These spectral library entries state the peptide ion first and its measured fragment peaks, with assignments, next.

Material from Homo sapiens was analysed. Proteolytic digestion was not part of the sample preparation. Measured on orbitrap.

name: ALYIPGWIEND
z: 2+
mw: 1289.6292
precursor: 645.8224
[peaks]
> 102.055  3% <imm E>
> 120.081  3%
> 129.103  5%
> 130.764  2%
> 130.774  3%
> 130.785  3%
> 130.800  9%
> 130.824  2%
> 134.045  6% <y1>
> 136.076  80% <imm Y>
> 157.134  20% <a2>
> 159.092  13% <imm W>
> 185.129  36% <b2>
> 189.051  3%
> 213.051  2%
> 214.035  4%
> 226.083  4% <int(EN-H2O)>
> 231.061  10% <y2-NH3>
> 243.134  5% <int(IE)>
> 244.094  2% <int(EN)>
> 244.109  4% <int(GW)>
> 248.088  25% <y2>
> 249.160  18% <int(LY-CO)>
> 272.176  3% <int(WI-CO)>
> 277.155  5% <int(LY)>
> 300.172  3% <int(WI)>
> 303.171  24%
> 303.641  2%
> 313.166  4%
> 324.083  9%
> 341.161  51% <int(PGW)>
> 342.094  3%
> 348.192  96% <b3>
> 359.121  5% <y3-H2O>
> 377.130  4% <y3>
> 424.198  2%
> 426.250  25%
> 433.281  6% <a4>
> 452.193  4%
> 454.245  28% <int(IPGW)>
> 461.277  4% <b4>
> 470.203  2%
> 473.187  3% <y4-NH3>
> 478.318  3%
> 490.215  4% <y4>
> 523.184  2%
> 525.282  5%
> 537.283  3%
> 555.293  5%
> 565.275  2%
> 583.288  30% <int(PGWIE)>
> 617.309  2%
> 680.304  2%
> 688.345  9%
> 691.607  2%
> 697.330  10% <int(PGWIEN)>
> 698.313  2%
> 773.436  3% <a7>
> 801.429  10% <b7>
> 812.356  5% <y7-H2O>
> 813.341  30% <y7-NH3>
> 830.369  100% <y7>
> 943.449  5% <y8>
> 1228.864  2%
Confidence: 99%

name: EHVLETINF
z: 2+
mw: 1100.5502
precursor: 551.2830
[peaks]
> 83.700  4%
> 83.711  8%
> 84.045  7% <imm E-H2O>
> 84.081  20%
> 86.097  86% <imm L/I>
> 87.045  7%
> 87.056  7% <imm N>
> 89.060  6%
> 100.112  4%
> 104.053  4%
> 109.029  5%
> 120.081  37% <imm F>
> 127.039  11%
> 129.102  31%
> 130.802  5%
> 132.102  7%
> 136.076  18%
> 157.134  5%
> 165.054  4%
> 166.086  21% <y1>
> 169.049  10%
> 182.081  6%
> 188.071  9%
> 201.135  7%
> 205.097  8%
> 219.135  8%
> 229.071  14%
> 235.144  4%
> 242.149  4%
> 243.134  5%
> 245.186  4%
> 262.118  4% <y2-H2O>
> 263.102  11% <y2-NH3>
> 265.165  8%
> 267.109  9% <b2>
> 280.129  12% <y2>
> 289.091  4%
> 364.680  5%
> 366.177  15% <b3>
> 373.112  13%
> 461.249  4% <b4-H2O>
> 479.260  5% <b4>
> 491.145  7%
> 525.287  13%
> 595.244  4%
> 608.302  11% <b5>
> 632.252  7%
> 673.326  6%
> 691.340  27% <b6-H2O>
> 695.325  6%
> 709.349  19% <b6>
> 745.337  10%
> 746.360  12%
> 753.460  5%
> 804.424  10% <b7-H2O>
> 831.445  5%
> 852.504  4%
> 858.419  9%
> 859.442  13%
> 896.479  7%
> 983.541  8%
> 1001.555  17%
> 1100.621  100%
> 1101.760  4%
Confidence: 99%

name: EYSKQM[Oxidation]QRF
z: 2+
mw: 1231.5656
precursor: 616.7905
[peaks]
> 120.081  15% <imm F>
> 129.103  100%
> 136.062  5%
> 136.076  38% <imm Y>
> 152.057  5%
> 195.089  8%
> 198.124  7%
> 216.135  27%
> 226.156  6%
> 231.099  6%
> 245.170  11%
> 247.109  28%
> 259.094  6%
> 265.119  57% <a2>
> 275.104  6% <b2-H2O>
> 282.121  5%
> 288.910  5%
> 293.116  7% <b2>
> 302.926  6%
> 309.066  12%
> 309.157  7%
> 322.189  7% <y2>
> 327.076  34%
> 347.040  11%
> 362.136  5% <b3-H2O>
> 364.022  6%
> 367.108  8%
> 395.315  11%
> 413.326  16%
> 423.199  5%
> 431.337  13%
> 449.347  16%
> 450.248  12% <y3>
> 487.325  18%
> 507.262  5% <int(YSKQ)>
> 514.275  7%
> 533.286  31% <y4-CH4SO>
> 562.378  16%
> 579.177  69%
> 580.388  17%
> 581.183  14%
> 589.276  5%
> 597.284  16% <y4>
> 598.338  7%
> 598.399  10%
> 599.256  5%
> 643.333  5%
> 644.317  14%
> 661.344  73% <y5-CH4SO>
> 725.343  33% <y5>
> 729.406  5%
> 771.424  5%
> 789.439  33% <y6-CH4SO>
> 828.310  5%
> 853.441  18% <y6>
> 859.446  11%
> 876.472  86% <y7-CH4SO>
> 940.469  34% <y7>
> 1003.491  12%
> 1039.541  9% <y8-CH4SO>
> 1067.480  8%
> 1133.539  8%
> 1150.566  28%
> 1214.571  9%
Confidence: 99%

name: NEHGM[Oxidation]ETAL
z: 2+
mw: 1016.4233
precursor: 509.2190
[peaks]
> 120.081  8%
> 129.103  82%
> 132.102  100% <y1>
> 136.076  36%
> 145.098  11% <int(TA-CO)>
> 157.134  12%
> 166.053  7%
> 167.082  7%
> 173.093  11% <int(TA)>
> 182.082  12%
> 185.093  13%
> 195.077  8%
> 195.089  10% <int(HG)>
> 199.072  6%
> 203.140  36% <y2>
> 213.088  12%
> 216.098  8% <a2>
> 226.156  9%
> 247.112  8%
> 267.109  6% <int(EH)>
> 293.100  10%
> 309.132  8%
> 309.156  6%
> 329.102  9%
> 342.126  8% <int(HGM[Oxidation])>
> 353.153  8%
> 363.142  21% <b3-H2O>
> 376.153  6%
> 381.153  38% <b3>
> 381.630  7%
> 390.636  7%
> 421.145  5% <b4-NH3>
> 438.174  30% <b4>
> 471.165  8% <int(EHGM[Oxidation])>
> 481.327  6%
> 490.208  12%
> 491.290  6%
> 493.217  7%
> 521.212  18% <b5-CH4SO>
> 554.204  14%
> 585.211  50% <b5>
> 622.260  7%
> 650.254  15% <b6-CH4SO>
> 662.335  9%
> 665.240  6%
> 686.261  22% <a6>
> 688.254  6%
> 693.235  9%
> 698.254  10%
> 706.281  9%
> 714.253  42% <b6>
> 716.268  12%
> 733.292  55%
> 751.304  12% <b7-CH4SO>
> 769.294  16%
> 771.275  10%
> 780.265  10%
> 787.308  7% <a7>
> 797.291  72% <b7-H2O>
> 804.328  10%
> 815.302  28% <b7>
> 822.342  9% <b8-CH4SO>
> 868.329  12% <b8-H2O>
> 869.425  15%
Confidence: 99%

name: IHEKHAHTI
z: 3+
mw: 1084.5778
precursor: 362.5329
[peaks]
> 83.695  4%
> 86.097  100% <imm L/I>
> 88.076  4%
> 100.112  17%
> 110.071  22% <imm H>
> 118.086  3%
> 118.123  7%
> 129.102  11%
> 130.785  8%
> 130.797  4%
> 132.102  6% <y1>
> 149.023  12%
> 154.086  5%
> 166.061  9%
> 167.154  12%
> 172.096  5%
> 192.123  6%
> 197.128  4%
> 215.139  3% <y2-H2O>
> 223.155  4% <a2>
> 233.149  5% <y2>
> 234.123  4%
> 235.050  4%
> 239.113  4%
> 244.039  9%
> 249.091  7%
> 249.111  5%
> 251.047  4%
> 251.149  12% <b2>
> 263.044  22%
> 267.108  8%
> 285.815  14%
> 288.028  5%
> 308.808  7%
> 317.032  7%
> 318.791  42%
> 336.802  53%
> 339.810  4%
> 341.804  6%
> 356.828  6%
> 369.799  8%
> 380.192  5% <b3>
> 380.737  12%
> 381.799  11%
> 413.227  4%
> 423.234  4% <y4-H2O>
> 532.332  7%
> 558.348  11%
> 560.295  8% <y5-H2O>
> 603.298  7%
> 704.344  4%
> 723.445  24%
> 725.470  7%
> 740.352  17%
> 774.612  5%
> 813.406  6%
> 823.391  10%
> 841.403  16%
> 859.416  15%
> 936.477  8% <b8-H2O>
> 954.487  45% <b8>
> 972.498  57% <y8>
> 1067.570  12%
> 1085.580  11% <precursor>
Confidence: 98%

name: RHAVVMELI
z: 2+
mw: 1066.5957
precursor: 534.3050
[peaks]
> 74.061  5%
> 83.699  3%
> 83.707  5%
> 83.717  7%
> 83.730  3%
> 84.045  5% <imm E-H2O>
> 84.081  9%
> 86.097  67% <imm L/I>
> 88.076  3%
> 89.060  3%
> 100.112  3%
> 102.055  7% <imm E>
> 104.053  9% <imm M>
> 110.072  3% <imm H>
> 119.082  8%
> 129.102  14%
> 130.774  3%
> 130.787  3%
> 130.801  6%
> 130.812  5%
> 132.102  14% <y1>
> 136.076  7%
> 166.086  4%
> 182.081  3%
> 188.071  2%
> 195.076  5%
> 199.180  8%
> 205.097  3%
> 215.139  3% <int(EL-CO)>
> 227.176  3% <y2-H2O>
> 230.113  7%
> 239.095  2%
> 239.154  10%
> 243.134  2% <int(EL)>
> 245.186  9% <y2>
> 257.140  2%
> 261.090  4% <int(ME)>
> 269.161  3%
> 285.134  6%
> 331.115  2%
> 347.694  5% <b6^2>
> 398.219  5%
> 422.259  4%
> 461.776  5%
> 464.272  9% <b4>
> 478.800  3%
> 517.263  3%
> 523.203  2%
> 554.300  2%
> 563.340  36% <b5>
> 608.822  2%
> 666.386  5% <a6>
> 672.405  4%
> 680.446  3%
> 694.380  15% <b6>
> 711.294  4%
> 724.403  3%
> 785.487  9%
> 795.429  8% <a7>
> 823.424  100% <b7>
> 839.433  11%
> 843.501  8%
> 908.512  4% <a8>
> 936.507  12% <b8>
Confidence: 99%